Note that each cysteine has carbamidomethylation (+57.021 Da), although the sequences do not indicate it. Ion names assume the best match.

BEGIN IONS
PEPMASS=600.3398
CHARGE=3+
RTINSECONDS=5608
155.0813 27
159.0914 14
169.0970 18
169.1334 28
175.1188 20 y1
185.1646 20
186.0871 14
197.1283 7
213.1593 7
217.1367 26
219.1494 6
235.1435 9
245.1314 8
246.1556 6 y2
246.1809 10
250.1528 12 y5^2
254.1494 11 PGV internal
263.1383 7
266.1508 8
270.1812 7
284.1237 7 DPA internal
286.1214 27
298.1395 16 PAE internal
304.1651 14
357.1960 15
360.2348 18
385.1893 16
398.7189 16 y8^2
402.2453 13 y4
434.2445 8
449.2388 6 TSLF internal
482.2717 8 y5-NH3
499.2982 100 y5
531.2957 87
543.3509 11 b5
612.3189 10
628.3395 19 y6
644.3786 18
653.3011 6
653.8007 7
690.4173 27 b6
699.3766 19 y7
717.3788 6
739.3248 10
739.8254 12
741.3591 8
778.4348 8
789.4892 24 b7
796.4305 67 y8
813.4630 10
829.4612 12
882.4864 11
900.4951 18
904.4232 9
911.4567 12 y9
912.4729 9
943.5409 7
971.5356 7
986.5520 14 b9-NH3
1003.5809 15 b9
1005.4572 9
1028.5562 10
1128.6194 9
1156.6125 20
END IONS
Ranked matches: {"KITSLFVVDPAEPGVAR": "almost certain, 99%"}
Chemical formula: C82H135N21O24
Calculated monoisotopic mass: 1797.9989 Da
Precursor error: -0.7 ppm
Backbone bonds with an ion: 11 of 16
Source protein: Arabinose 5-phosphate isomerase (kdsD, Q5LWM9)
Stretches of unproven order: K1-L5, G14-V15
Likely interfering peptide: IMLRELGSAGQIPGMVK, 3+, precursor 600.67. Ions: b2 245.1314, y2 246.1809, y4 434.2445, y5 531.2957, y6 644.3786, b7 813.4630, y8 829.4612, b8 900.4951, b9 971.5356, b10 1028.5562, b11 1156.6125

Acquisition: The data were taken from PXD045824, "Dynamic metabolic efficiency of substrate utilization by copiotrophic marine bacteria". Species in the dataset: Alteromonas macleodii and Ruegeria pomeroyi DSS-3. Experimental condition: strain: DSS-3; material: cells; medium: glucose + acetate. Digest: trypsin. The instrument in this experiment was Orbitrap Fusion.